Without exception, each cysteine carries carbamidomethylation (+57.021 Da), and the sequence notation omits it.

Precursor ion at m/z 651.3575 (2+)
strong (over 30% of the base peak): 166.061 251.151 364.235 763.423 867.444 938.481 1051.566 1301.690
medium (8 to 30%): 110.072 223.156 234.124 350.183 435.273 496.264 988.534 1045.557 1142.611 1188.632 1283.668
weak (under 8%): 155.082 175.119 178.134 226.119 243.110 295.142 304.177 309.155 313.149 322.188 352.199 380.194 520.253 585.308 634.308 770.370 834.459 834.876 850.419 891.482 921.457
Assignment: IHIAPQGPQNAR
Assignment confidence: near certain, 99%
Modifications: none | Backbone bonds with an ion: 6 of 11 | From protein: 2-deoxy-scyllo-inosamine dehydrogenase (tdh, A0ABY3Z938) | Location: 325-336 | Species: Streptomyces rimosus | Order taken from the database: P5-G7, P8-A11
Fragment ions: immonium H = 110.072, int(GP) = 155.082, y1+ = 175.119, a2+ = 223.156, int(PQ) = 226.119, int(QN) = 243.110, b2+ = 251.151, int(HIA) = 322.188, b3+ = 364.235, int(PQGP) = 380.194, b4+ = 435.273, y5+ = 585.308, y8-NH3+ = 850.419, y8+ = 867.444, y9-NH3+ = 921.457, y9+ = 938.481, y10+ = 1051.566, y11+ = 1188.632

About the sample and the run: Derived from Streptomyces rimosus subsp. rimosus. Conditions of this sample: material: cells. Proteins were subjected to digestion with trypsin. Recorded on Q Exactive HF. Processing: isotope clusters collapsed and converted to charge 1; other peaks left as measured.